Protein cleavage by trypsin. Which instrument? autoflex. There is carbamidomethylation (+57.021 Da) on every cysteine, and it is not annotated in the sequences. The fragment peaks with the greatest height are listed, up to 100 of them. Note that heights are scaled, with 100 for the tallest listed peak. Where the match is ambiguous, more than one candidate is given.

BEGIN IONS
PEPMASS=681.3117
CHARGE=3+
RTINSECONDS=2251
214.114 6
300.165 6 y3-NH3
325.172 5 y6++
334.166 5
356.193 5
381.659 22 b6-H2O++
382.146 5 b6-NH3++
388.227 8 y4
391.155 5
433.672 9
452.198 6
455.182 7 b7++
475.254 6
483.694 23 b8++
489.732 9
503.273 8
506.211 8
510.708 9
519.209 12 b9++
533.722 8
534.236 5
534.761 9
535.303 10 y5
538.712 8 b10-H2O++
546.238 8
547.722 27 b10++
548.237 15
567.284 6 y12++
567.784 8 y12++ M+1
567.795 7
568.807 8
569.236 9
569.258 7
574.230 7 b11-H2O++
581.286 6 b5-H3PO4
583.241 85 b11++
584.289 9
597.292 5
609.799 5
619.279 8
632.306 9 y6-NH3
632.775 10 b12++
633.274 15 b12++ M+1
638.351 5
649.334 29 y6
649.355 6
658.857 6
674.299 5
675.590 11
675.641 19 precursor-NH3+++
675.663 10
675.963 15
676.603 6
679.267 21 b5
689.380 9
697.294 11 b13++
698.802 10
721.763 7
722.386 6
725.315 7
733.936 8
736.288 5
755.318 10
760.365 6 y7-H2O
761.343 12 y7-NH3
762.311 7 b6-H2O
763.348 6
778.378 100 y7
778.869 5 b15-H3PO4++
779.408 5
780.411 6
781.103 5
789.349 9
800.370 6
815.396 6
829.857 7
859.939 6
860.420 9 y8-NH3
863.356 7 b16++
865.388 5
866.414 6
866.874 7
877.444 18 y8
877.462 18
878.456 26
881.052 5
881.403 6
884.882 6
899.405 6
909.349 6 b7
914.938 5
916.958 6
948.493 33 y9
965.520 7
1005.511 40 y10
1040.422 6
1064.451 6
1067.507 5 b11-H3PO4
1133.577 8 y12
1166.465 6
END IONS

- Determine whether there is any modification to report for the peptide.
  Yes. Reportable: phosphorylation on S3.

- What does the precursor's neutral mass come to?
  Neutral mass = 3 × (m/z − 1.00728) = 2040.913 Da.

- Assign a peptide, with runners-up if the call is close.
  RHS(+79.97)FATEGAGAVENFAAAR 98%

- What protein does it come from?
  Protein FAM83H (FAM83H, Q6ZRV2), residues 409 to 427.